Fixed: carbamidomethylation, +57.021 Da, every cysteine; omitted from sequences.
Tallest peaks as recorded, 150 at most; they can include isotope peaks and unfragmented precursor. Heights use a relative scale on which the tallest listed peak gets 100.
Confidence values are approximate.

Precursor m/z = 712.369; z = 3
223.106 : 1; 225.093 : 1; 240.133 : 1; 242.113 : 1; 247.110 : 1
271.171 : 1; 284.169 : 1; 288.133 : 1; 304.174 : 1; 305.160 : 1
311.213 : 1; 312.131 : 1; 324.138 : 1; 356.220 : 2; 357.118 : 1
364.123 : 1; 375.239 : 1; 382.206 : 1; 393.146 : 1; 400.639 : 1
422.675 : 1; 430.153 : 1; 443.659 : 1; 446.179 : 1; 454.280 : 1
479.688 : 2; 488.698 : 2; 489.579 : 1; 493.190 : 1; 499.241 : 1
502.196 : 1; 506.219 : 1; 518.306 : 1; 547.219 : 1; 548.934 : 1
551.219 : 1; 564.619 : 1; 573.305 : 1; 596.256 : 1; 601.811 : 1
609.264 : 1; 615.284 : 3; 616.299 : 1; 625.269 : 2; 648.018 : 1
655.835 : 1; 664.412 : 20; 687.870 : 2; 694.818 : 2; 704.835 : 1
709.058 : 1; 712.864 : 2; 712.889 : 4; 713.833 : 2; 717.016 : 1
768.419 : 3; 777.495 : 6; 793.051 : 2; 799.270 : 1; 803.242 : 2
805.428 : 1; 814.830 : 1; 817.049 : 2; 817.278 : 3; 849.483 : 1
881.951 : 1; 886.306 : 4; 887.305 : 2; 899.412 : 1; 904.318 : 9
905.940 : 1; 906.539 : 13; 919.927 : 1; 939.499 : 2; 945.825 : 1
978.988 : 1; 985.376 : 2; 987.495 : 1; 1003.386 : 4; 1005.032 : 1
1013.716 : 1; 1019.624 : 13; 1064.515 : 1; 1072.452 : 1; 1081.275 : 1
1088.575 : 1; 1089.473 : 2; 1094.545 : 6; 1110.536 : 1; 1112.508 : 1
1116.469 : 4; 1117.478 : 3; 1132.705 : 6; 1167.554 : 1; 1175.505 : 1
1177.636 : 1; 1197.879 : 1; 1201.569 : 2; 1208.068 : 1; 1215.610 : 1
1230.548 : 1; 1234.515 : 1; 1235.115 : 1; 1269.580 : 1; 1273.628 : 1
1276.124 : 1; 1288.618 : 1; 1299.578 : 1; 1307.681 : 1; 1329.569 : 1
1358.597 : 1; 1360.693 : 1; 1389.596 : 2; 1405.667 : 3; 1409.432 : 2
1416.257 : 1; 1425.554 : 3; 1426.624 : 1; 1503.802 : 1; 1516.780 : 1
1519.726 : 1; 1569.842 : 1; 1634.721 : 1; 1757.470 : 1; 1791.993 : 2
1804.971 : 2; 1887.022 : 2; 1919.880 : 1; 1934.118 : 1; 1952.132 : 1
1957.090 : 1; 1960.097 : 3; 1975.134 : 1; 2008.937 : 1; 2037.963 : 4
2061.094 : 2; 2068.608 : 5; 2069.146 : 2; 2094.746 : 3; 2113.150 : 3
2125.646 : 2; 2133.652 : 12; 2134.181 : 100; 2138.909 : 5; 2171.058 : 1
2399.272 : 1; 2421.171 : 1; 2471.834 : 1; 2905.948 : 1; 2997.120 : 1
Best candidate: SSHCGSSNSVLLELPIGLHK
How sure: 0.99
Modified residues: only the fixed ones
Chemical formula: C91H151N27O30S
Monoisotopic mass: 2134.0841 Da
Bond coverage: 9 of 19
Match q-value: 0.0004
From protein: Rho GTPase-activating protein 35 (Arhgap35, Q91YM2)
Protein's organism: Mus musculus
What each peak is: y(2) at 284.17 | b(3) at 312.13 | internal LLE at 356.22 | b(9)-H2O++ at 443.66 | y(4) at 454.28 | b(10)-H2O++ at 493.19 | b(10)++ at 502.20 | internal PIGLH at 518.31 | b(12)++ at 615.28 | y(6) at 664.41 | y(7) at 777.50 | b(8)-H2O at 799.27 | b(9)-H2O at 886.31 | b(9)-H2O isotope at 887.31 | b(9) at 904.32 | y(8) at 906.54 | b(10)-H2O at 985.38 | b(10) at 1003.39 | y(9) at 1019.62 | b(11) at 1116.47 | b(11) isotope at 1117.48 | y(10) at 1132.71 | b(13) at 1358.60

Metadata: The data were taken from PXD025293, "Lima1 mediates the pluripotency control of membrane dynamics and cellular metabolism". Sample source (organism): Mus musculus. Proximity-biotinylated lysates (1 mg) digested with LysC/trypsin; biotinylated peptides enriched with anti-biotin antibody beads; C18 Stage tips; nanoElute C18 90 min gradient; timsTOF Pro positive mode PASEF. Experimental condition: treatment: proximity-dependent biotinylation of Lima1 interactors; extract: anti-biotin antibody enrichment of biotinylated peptides. Enzyme: trypsin. Spectra from timsTOF Pro. These are deconvoluted peaks, so an ion of higher charge, the precursor included, can appear at its 1+ m/z.